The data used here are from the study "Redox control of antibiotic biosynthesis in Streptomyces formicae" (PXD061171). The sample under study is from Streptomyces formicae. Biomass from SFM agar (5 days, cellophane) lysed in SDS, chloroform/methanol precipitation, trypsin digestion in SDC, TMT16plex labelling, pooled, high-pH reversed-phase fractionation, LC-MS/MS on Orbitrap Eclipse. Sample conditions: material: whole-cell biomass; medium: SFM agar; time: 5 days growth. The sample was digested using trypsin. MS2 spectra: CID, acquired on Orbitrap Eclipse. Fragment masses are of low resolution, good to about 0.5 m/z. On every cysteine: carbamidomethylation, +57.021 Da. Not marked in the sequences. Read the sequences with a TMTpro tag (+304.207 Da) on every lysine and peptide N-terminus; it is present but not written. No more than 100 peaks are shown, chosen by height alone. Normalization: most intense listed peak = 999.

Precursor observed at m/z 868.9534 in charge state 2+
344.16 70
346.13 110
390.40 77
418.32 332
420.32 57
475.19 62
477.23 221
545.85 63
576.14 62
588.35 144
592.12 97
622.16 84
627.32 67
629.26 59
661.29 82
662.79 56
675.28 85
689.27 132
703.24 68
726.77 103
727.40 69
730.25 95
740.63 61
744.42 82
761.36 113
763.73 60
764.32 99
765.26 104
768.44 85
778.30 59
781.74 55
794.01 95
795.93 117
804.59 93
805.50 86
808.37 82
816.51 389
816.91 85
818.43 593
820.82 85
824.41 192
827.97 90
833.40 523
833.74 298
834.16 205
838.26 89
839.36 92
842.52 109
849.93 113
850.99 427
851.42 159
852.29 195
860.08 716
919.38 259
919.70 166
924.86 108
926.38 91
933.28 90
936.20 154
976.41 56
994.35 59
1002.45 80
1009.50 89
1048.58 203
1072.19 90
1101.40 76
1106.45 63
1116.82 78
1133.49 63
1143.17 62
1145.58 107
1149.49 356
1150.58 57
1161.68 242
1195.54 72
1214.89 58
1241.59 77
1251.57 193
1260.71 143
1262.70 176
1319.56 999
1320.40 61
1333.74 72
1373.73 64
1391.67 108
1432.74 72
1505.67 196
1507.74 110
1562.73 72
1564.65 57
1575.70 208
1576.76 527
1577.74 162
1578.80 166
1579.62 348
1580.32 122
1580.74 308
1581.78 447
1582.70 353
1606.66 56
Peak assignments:
mz,ion
346.13,y3 +NGR
475.19,y4 +E
689.27,y6 +IT
818.43,y7 +E
1149.49,y10 +SED
1319.56,y12 +GL
418.32,b1 +I
588.35,b3 +GL
804.59,b5 +SE
1048.58,b7 +DE
1161.68,b8 +I
1391.67,b10 +TE
1505.67,b11 +N
1562.73,b12 +G
1373.73,b10-H2O
390.40,a1
1262.70,b9 or y11
860.08,parent-H2O²⁺
1150.58,y10 M+1
1320.40,y12 M+1
Peptide matches: {"IGLSEDEITENGR": "99%"}
Modified residues: only the fixed ones
Molecular formula: C66[13C]7H122N18[15N]2O28
Calculated mass: 1735.8913 Da
Share of listed intensity explained: 31%
Bond coverage: 10 of 12
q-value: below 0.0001
Precursor neutral mass: 1735.892 Da